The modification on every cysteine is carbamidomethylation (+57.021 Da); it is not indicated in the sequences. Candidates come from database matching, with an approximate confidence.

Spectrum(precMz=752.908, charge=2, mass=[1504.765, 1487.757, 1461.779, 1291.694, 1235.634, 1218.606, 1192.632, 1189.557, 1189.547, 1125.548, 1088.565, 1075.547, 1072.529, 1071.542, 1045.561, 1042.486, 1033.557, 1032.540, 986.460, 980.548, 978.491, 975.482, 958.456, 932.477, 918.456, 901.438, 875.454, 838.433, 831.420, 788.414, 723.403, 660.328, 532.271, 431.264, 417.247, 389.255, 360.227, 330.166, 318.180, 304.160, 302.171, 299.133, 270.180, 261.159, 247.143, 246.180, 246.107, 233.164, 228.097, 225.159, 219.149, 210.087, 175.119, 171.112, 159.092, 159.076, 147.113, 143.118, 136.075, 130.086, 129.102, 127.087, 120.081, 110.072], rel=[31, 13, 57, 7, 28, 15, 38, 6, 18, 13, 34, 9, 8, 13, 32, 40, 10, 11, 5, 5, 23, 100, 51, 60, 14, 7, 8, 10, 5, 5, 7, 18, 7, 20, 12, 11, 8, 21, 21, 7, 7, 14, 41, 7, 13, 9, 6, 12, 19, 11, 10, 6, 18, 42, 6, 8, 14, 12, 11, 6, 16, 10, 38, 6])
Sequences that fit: {"VAVFLGSK(+43.01)QEVER": 0.90}
Modifications: carbamylation on K8
Explained intensity: 48%
Cleavages seen: 9 of 12
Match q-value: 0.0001
Protein match: Fructose-1,6-bisphosphatase class 1 (fbp, Q9HU73)
Protein positions: 317-329
Residues the ladder does not order: V1-A2, S7-K8, E10-V11
Fragment assignments: 120.08 = imm. F | 143.12 = a2 | 171.11 = b2 | 175.12 = y1 | 219.15 = internal VF-CO | 233.16 = internal FL-CO | 247.14 = internal VF | 261.16 = internal FL | 270.18 = b3 | 304.16 = y2 | 318.18 = internal AVF | 360.23 = internal VFL | 389.26 = a4 | 417.25 = b4 | 431.26 = internal AVFL | 532.27 = y4 | 660.33 = y5 | 901.44 = y7-NH3 | 918.46 = y7 | 958.46 = y8-NH3 | 975.48 = y8 | 1071.54 = y9-NH3 | 1088.57 = y9 | 1218.61 = y10-NH3 | 1235.63 = y10

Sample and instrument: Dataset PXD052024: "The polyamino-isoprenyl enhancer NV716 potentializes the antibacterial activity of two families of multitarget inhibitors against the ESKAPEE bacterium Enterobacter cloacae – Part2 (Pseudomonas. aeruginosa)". This one is from Pseudomonas aeruginosa BWHPSA046. The sample: strain: PAO1; material: total cell lysate; extract: streptavidin enrichment of desthiobiotin-clicked proteins. The proteins were cleaved with trypsin. The spectra were recorded on Q Exactive Plus. Where isotope peaks gave a fragment's charge, it was converted to its singly charged m/z.